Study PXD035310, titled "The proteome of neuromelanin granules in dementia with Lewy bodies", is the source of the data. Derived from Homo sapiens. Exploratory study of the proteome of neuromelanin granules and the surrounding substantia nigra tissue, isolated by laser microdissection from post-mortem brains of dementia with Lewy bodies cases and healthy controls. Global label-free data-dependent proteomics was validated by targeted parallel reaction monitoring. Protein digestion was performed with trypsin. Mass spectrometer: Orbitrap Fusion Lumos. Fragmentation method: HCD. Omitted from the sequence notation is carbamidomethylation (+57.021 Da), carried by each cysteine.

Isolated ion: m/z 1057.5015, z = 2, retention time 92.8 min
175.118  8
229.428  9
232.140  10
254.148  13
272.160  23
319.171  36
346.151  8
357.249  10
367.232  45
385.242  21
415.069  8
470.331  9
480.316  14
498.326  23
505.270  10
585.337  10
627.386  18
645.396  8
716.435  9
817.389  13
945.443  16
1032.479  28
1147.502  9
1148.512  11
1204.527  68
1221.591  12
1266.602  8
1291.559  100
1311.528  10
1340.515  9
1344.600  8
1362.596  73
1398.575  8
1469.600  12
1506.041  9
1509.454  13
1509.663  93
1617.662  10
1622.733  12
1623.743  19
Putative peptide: GLTLLFASGDSGAGCW(+15.99)SVSGR
How sure: 65%
Next best: -
Measured neutral mass: 2112.988 Da
Annotation:
m/z 175.118: y1
m/z 232.140: y2
m/z 319.171: y3
m/z 505.270: y5
m/z 1311.528: y13
m/z 1398.575: y14
m/z 1469.600: y15
m/z 272.160: b3
m/z 385.242: b4
m/z 498.326: b5
m/z 645.396: b6
m/z 716.435: b7
m/z 254.148: b3-18
m/z 367.232: b4-18
m/z 480.316: b5-18
m/z 627.386: b6-18
m/z 357.249: a4
m/z 470.331: a5